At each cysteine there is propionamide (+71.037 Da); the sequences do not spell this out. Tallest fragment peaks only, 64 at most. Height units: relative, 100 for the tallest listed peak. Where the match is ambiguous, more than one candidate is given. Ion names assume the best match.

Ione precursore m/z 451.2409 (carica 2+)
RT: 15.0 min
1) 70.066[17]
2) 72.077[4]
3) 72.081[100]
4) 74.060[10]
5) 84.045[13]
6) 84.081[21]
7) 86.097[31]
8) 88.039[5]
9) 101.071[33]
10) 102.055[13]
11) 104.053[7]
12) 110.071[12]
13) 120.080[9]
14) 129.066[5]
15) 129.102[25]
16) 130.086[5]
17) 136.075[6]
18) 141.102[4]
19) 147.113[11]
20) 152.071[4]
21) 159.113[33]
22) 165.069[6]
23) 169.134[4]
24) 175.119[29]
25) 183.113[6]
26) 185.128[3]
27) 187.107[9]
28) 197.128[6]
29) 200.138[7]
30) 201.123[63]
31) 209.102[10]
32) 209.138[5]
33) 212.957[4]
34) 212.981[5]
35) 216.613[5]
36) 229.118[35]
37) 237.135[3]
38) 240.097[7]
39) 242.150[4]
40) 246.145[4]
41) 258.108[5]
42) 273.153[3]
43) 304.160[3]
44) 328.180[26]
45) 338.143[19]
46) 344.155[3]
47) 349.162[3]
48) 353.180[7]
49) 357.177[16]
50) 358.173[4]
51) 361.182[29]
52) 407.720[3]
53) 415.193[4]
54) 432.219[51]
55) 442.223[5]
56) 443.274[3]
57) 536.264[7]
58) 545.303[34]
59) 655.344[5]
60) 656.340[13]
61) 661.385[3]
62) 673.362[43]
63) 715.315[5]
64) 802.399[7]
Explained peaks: 72.081 [immonium V] | 201.123 [a2] | 432.219 [y4] | 673.362 [y6] | 229.118 [b2] | 545.303 [y5] | 101.071 [immonium Q] | 86.097 [immonium L/I] | 175.119 [y1] | 361.182 [y3] | 328.180 [y6-H2O 2+] | 357.177 [b3] | 656.340 [y6-NH3] | 84.045 [immonium E-H2O] | 102.055 [immonium E] | 802.399 [y7] | 240.097 [int. EQ-H2O] | 216.613 [y4 2+] | 129.066 [int. AG] | 258.108 [int. EQ] | 242.150 [int. QL] | 415.193 [y4-NH3] | 304.160 [y2] | 344.155 [y3-NH3] | 185.128 [int. LA] | 273.153 [y5 2+]
Candidates:
#1 VEQLAGER [99%]
Mods: none
Formula: C37H64N12O14
Error: +0.8 ppm
Intensity explained: 65%
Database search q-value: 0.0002
From protein: UDP-N-acetylglucosamine pyrophosphorylase 1 like 1 (UAP1L1, A0AAA9SCQ9)
Species: Bos taurus
Residues the ladder does not order: none

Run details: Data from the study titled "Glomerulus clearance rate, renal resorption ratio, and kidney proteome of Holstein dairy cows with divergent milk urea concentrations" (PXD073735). Organism of origin: Bos taurus. Sample details: strain: German Holstein; material: kidney cortex and medulla; medium: total mixed ration, 15% crude protein. Digested with trypsin. MS used: Q Exactive HF.